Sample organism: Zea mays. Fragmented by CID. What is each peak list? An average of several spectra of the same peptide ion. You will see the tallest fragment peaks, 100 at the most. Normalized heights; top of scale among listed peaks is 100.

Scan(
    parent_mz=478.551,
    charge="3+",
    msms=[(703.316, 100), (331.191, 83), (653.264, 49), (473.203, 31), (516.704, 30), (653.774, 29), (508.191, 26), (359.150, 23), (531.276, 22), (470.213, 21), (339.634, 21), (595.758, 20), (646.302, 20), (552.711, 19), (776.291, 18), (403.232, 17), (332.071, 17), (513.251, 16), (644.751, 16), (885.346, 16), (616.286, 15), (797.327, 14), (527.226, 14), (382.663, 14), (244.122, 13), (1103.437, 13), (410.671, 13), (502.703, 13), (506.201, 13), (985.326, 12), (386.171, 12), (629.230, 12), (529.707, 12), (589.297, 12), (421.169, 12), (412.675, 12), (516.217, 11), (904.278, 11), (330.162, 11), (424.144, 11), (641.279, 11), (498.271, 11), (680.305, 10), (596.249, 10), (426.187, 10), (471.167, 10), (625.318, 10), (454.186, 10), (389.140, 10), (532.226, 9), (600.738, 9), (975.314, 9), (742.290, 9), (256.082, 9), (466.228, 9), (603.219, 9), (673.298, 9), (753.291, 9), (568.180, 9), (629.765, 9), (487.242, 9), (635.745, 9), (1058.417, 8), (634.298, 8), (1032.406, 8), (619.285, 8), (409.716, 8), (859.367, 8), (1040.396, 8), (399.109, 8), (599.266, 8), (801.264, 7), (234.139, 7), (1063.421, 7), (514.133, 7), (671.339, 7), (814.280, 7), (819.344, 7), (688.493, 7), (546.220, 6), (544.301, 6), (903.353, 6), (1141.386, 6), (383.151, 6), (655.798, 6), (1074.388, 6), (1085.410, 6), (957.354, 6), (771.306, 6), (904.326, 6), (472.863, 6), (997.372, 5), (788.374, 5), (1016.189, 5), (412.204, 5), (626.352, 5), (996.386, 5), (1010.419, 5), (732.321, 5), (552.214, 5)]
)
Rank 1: KDKDEN[Deamidated]GDEAPSK
Confidence: 0.99
Mods: deamidation on N6
Theoretical neutral mass: 1432.6318 Da
Assignments: 234.139 y2 | 244.122 b2 | 331.191 y3 | 359.150 int(DKD) | 386.171 b7-NH3++ | 470.213 b4-NH3 | 472.863 p-NH3+++ | 487.242 b4 | 508.191 b9-NH3++ | 513.251 y5-H2O | 516.704 b9++ | 531.276 y5 | 552.214 b10++ | 595.758 y11++ | 596.249 y11++ M+1 | 599.266 b5-NH3 | 600.738 b11++ | 616.286 b5 | 635.745 b12-NH3++ | 644.751 y12-NH3++ | 646.302 y6 | 653.264 y12++ | 653.774 y12++ M+1 | 703.316 y7 | 771.306 b7-NH3 | 885.346 b8-H2O | 903.353 b8 | 1032.406 b9 | 1085.410 b10-H2O | 1103.437 b10